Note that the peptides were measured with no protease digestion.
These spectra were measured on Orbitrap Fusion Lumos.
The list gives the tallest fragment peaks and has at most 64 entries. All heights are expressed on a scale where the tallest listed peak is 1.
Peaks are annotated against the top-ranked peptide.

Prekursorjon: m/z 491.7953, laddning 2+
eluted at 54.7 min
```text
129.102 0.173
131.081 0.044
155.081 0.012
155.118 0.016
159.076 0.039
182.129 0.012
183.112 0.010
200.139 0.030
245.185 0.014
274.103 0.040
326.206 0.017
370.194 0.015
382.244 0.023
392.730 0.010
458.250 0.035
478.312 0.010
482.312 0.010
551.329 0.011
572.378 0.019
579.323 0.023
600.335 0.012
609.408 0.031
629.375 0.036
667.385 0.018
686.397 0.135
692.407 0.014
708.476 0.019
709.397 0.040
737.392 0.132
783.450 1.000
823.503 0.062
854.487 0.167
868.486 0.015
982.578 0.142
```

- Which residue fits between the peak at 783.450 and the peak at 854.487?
  The gap amounts to 71.037; the matching residue is alanine (A) at residue mass 71.037.

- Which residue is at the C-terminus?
  That is leucine or isoleucine (L/I).

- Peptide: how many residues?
  Length: 9 residues.

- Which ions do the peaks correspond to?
  326.206 [y_3 +PPL]; 482.312 [y_4 +R]; 629.375 [y_5 +F]; 686.397 [y_6 +G]; 783.450 [y_7 +P]; 854.487 [y_8 +A]; 200.139 [b_2 +KA]; 182.129 [b_2-18]; 183.112 [b_2-17]; 982.578 [parent]; 155.081 [int PG]; 458.250 [int PGFR]

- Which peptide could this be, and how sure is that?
  #1 KAPGFRPPL	99%